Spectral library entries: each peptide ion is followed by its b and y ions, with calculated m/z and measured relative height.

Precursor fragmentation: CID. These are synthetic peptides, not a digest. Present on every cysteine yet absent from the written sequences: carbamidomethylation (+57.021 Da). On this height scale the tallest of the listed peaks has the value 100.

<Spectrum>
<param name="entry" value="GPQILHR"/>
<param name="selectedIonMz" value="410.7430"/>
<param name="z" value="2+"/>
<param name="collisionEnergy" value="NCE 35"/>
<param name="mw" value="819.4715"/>
<peak_mz>425.262 538.346 312.178 666.405 382.232 175.119 646.367 283.140 396.224 509.308 155.081 333.706</peak_mz>
<I>100 90 61 35 34 28 26 21 21 14 8 7</I>
<assignment>"y3" "y4" "y2" "y5" "y6++" "y1" "b6" "b3" "b4" "b5" "b2" "y5++"</assignment>
</Spectrum>

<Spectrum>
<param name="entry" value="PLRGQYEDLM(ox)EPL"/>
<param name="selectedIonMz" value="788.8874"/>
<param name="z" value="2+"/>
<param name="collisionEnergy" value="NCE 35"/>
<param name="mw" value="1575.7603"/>
<peak_mz>674.814 1348.620 959.458 723.340 1219.578 1072.542 844.431 715.389 505.233 610.292 229.155 733.344 552.325 618.317 740.361 358.197 367.245 536.775 862.386 1025.450 1210.530 480.233 683.819 424.267 1366.631</peak_mz>
<I>100 98 42 39 36 26 24 22 17 17 16 14 13 12 10 8 6 4 4 4 4 3 3 2 2</I>
<assignment>"b11++" "b11" "b8" "b12++" "b10" "b9" "b7" "b6" "y4" "b10++" "y2" "y6" "b5" "y5" "y12++" "y3" "b3" "b9++" "y7" "y8" "y10" "b8++" "y11++" "b4" "y11"</assignment>
</Spectrum>

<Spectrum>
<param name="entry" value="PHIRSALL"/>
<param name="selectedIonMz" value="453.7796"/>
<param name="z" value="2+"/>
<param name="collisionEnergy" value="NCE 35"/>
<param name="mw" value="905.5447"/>
<peak_mz>388.232 672.440 235.119 405.253 331.690 775.457 559.356 662.373 252.656 245.186 504.304 348.203 809.499 296.172 403.255</peak_mz>
<I>100 54 40 35 20 16 12 10 6 5 5 3 3 2 2</I>
<assignment>"b7++" "y6" "b2" "y7++" "b6++" "b7" "y5" "b6" "b4++" "y2" "b4" "b3" "y7" "b5++" "y4"</assignment>
</Spectrum>

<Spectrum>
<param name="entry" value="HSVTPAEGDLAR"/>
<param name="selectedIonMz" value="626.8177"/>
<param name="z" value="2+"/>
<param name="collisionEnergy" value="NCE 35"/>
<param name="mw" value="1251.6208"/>
<peak_mz>828.421 929.469 1028.537 225.098 1115.569 359.240 425.214 531.289 894.395 324.167 722.347</peak_mz>
<I>100 62 62 31 31 21 17 14 14 10 7</I>
<assignment>"y8" "y9" "y10" "b2" "y11" "y3" "b4" "y5" "b9" "b3" "b7"</assignment>
</Spectrum>

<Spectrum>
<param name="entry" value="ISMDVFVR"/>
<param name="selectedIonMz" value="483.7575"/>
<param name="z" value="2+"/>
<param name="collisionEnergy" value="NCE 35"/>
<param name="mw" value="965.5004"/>
<peak_mz>766.392 201.123 635.351 853.424 421.256 427.215 383.699 520.324 447.191 546.259 175.119 318.179 274.187 792.396 693.328 260.666 332.164</peak_mz>
<I>100 35 35 35 34 29 22 16 13 13 9 9 7 6 4 1 1</I>
<assignment>"y6" "b2" "y5" "y7" "y3" "y7++" "y6++" "y4" "b4" "b5" "y1" "y5++" "y2" "b7" "b6" "y4++" "b3"</assignment>
</Spectrum>

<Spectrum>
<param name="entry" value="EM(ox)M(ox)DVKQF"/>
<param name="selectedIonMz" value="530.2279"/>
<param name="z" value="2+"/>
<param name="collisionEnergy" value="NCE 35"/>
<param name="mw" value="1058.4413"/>
<peak_mz>521.308 422.240 447.688 166.086 766.311 277.085 294.145 636.335 638.216 783.371 383.659 424.121 894.370 392.189 465.707</peak_mz>
<I>100 61 15 14 10 8 8 7 7 7 5 5 5 2 2</I>
<assignment>"y4" "y3" "b7++" "y1" "b6" "b2" "y2" "y5" "b5" "y6" "b6++" "b3" "b7" "y6++" "y7++"</assignment>
</Spectrum>

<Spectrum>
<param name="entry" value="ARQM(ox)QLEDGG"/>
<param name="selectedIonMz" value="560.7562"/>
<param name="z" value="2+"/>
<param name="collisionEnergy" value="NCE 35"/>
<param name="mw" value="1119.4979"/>
<peak_mz>494.729 873.425 744.382 523.240 503.239 631.298 437.216 248.088 377.130 490.214 893.367 988.452 228.146 356.204 618.273 765.308 525.238 372.695</peak_mz>
<I>100 57 52 43 27 26 25 19 13 11 11 9 6 6 6 4 3 1</I>
<assignment>"b8++" "b7" "b6" "b9++" "b4" "b5" "b7++" "y3" "y4" "y5" "y8" "b8" "b2" "b3" "y6" "y7" "y9++" "b6++"</assignment>
</Spectrum>

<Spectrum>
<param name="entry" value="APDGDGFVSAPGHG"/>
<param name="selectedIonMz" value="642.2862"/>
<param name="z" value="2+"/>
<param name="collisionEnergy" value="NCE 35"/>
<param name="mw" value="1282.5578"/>
<peak_mz>367.172 624.310 606.768 525.242 828.400 917.400 759.331 456.173 604.770 438.210 1115.475 1000.448 213.098 771.378 660.262 846.363 943.427 284.124 270.120 1071.474 513.194 558.241 341.146 386.193 500.728 1014.453 312.659 414.704 472.217</peak_mz>
<I>100 100 85 75 56 43 37 34 34 31 25 24 19 18 15 13 12 11 10 10 8 6 4 4 3 3 2 2 2</I>
<assignment>"y4" "y7" "y13++" "y6" "y9" "b10" "b8" "b5" "b13++" "y5" "y12" "y11" "y2" "y8" "b7" "b9" "y10" "b3" "y3" "b12" "b6" "y12++" "b4" "y8++" "y11++" "b11" "y7++" "y9++" "y10++"</assignment>
</Spectrum>

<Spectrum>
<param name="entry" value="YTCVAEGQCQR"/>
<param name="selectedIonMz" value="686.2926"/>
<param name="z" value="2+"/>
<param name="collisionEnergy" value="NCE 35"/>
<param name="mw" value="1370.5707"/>
<peak_mz>848.368 648.288 777.331 554.237 463.208 724.297 947.436 524.217 595.254 425.149 591.267 909.377 1107.467 604.761 1197.466 265.118 303.178 781.319 1069.408</peak_mz>
<I>100 80 63 58 28 24 23 20 14 13 13 13 12 8 7 4 4 4 4</I>
<assignment>"y7" "y5" "y6" "y9++" "y3" "b6" "y8" "b4" "b5" "b3" "y4" "b8" "y9" "y10++" "b10" "b2" "y2" "b7" "b9"</assignment>
</Spectrum>

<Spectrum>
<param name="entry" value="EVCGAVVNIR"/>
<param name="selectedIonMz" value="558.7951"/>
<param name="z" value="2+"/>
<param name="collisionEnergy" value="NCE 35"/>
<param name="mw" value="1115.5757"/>
<peak_mz>501.314 444.740 600.383 402.246 728.441 888.472 616.276 671.420 288.203 517.208 715.344 389.149 175.119 229.118 942.471 446.170 829.387</peak_mz>
<I>100 85 72 52 37 21 12 12 9 9 9 7 4 3 3 2 2</I>
<assignment>"y4" "y8++" "y5" "y3" "y7" "y8" "b6" "y6" "y2" "b5" "b7" "b3" "y1" "b2" "b9" "b4" "b8"</assignment>
</Spectrum>

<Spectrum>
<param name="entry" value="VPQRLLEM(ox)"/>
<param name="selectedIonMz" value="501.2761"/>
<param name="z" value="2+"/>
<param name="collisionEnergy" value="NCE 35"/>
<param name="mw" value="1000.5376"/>
<peak_mz>451.742 836.499 707.456 166.053 418.753 805.424 295.096 594.372 677.365 408.180 481.288 902.476 403.215 521.264 197.128</peak_mz>
<I>100 40 19 18 9 8 5 5 4 3 3 3 2 2 1</I>
<assignment>"y7++" "b7" "b6" "y1" "b7++" "y6" "y2" "b5" "y5" "y3" "b4" "y7" "y6++" "y4" "b2"</assignment>
</Spectrum>

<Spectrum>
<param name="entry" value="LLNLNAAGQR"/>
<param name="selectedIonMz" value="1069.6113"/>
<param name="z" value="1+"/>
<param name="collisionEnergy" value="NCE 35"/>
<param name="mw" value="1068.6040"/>
<peak_mz>729.400 639.382 843.443 895.500 502.273 710.420 956.527 616.316 431.236 341.218 568.345 454.302 767.441 360.199</peak_mz>
<I>100 87 87 66 65 53 50 42 32 27 26 24 24 15</I>
<assignment>"y7" "b6" "y8" "b9" "y5" "b7" "y9" "y6" "y4" "b3" "b5" "b4" "b8" "y3"</assignment>
</Spectrum>

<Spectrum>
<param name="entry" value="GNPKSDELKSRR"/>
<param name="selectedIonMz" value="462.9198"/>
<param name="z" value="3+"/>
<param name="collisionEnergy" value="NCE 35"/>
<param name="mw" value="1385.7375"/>
<peak_mz>608.344 495.770 330.219 394.741 559.817 599.278 331.220 606.820 172.072 452.254 418.252 728.321 175.119</peak_mz>
<I>100 45 26 26 17 17 10 10 7 7 5 5 2</I>
<assignment>"y10++" "y8++" "y5++" "y6++" "y9++" "b6" "y2" "b11++" "b2" "y7++" "y3" "b7" "y1"</assignment>
</Spectrum>